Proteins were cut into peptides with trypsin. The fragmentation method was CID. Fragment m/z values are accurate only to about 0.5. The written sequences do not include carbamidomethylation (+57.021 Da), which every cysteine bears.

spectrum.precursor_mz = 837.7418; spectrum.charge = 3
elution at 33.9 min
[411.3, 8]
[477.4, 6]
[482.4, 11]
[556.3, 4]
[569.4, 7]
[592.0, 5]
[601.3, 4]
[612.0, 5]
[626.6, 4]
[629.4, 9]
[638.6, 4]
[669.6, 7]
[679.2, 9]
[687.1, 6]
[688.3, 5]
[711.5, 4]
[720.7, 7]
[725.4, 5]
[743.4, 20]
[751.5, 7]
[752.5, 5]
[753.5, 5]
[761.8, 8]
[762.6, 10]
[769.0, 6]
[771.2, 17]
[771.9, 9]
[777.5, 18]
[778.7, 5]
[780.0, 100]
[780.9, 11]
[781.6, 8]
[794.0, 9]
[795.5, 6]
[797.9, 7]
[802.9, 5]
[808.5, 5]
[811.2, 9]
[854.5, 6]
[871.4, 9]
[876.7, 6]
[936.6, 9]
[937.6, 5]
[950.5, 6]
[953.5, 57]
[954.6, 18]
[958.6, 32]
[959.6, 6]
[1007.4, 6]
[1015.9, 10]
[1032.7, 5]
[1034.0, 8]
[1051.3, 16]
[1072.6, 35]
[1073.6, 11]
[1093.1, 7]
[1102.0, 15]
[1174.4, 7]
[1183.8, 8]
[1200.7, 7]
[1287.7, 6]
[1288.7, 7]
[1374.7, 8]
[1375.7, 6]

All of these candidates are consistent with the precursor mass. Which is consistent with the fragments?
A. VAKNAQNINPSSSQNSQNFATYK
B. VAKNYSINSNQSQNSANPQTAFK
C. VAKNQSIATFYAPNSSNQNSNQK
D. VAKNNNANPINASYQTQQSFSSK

Final answer: A, VAKNAQNINPSSSQNSQNFATYK.

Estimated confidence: very strong
Peak identities: 411.3 y3 | 477.4 b9²⁺ | 482.4 y4 | 569.4 b11²⁺ | 629.4 y5 | 725.4 y6-H2O | 743.4 y6 | 777.5 b15²⁺ | 780.0 y14²⁺ | 854.5 y7-NH3 | 871.4 y7 | 936.6 b9-NH3 | 937.6 b9-NH3 isotope | 950.5 y17²⁺ | 953.5 b9 | 954.6 b9 isotope | 958.6 y8 | 959.6 y8 isotope | 1015.9 b19²⁺ | 1051.3 b20²⁺ | 1072.6 y9 | 1073.6 y9 isotope | 1102.0 b21²⁺ | 1200.7 y10 | 1287.7 y11 | 1374.7 y12 | 1375.7 y12 isotope